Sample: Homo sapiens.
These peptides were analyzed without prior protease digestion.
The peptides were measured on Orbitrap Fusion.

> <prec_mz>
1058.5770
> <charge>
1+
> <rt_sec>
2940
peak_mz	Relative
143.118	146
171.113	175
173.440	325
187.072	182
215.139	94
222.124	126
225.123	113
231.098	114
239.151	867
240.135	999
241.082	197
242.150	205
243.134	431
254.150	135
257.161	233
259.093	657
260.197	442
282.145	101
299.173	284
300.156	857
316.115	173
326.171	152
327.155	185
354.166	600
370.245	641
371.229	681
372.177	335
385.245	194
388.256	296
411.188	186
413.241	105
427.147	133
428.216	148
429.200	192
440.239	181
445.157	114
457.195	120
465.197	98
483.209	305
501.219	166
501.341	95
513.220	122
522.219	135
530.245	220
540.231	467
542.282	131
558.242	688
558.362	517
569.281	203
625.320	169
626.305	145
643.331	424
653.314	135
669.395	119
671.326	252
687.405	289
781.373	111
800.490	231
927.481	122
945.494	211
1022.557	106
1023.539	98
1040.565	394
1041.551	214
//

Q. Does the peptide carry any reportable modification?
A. None.

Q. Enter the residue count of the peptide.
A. Residues: 9.

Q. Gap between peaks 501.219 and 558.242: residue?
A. The gap is 57.023, which matches glycine (G), residue mass 57.021.

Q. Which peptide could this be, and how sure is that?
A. EELEGIQKL (99%)

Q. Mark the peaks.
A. a2 (231.098), b2 (259.093), y2 (260.197), int. LEG-H2O (282.145), int. GIQ (299.173), int. LEG (300.156), y3-H2O (370.245), b3 (372.177), y3 (388.256), int. LEGI (413.241), int. EGIQ (428.216), int. ELEG (429.200), b4-H2O (483.209), b4 (501.219), y4 (501.341), a5 (530.245), b5-H2O (540.231), b5 (558.242), y5 (558.362), a6 (643.331), b6-H2O (653.314), y6-H2O (669.395), b6 (671.326), y6 (687.405), b7-H2O (781.373), y7 (800.490), b8 (927.481), precursor-H2O (1040.565), precursor-NH3 (1041.551)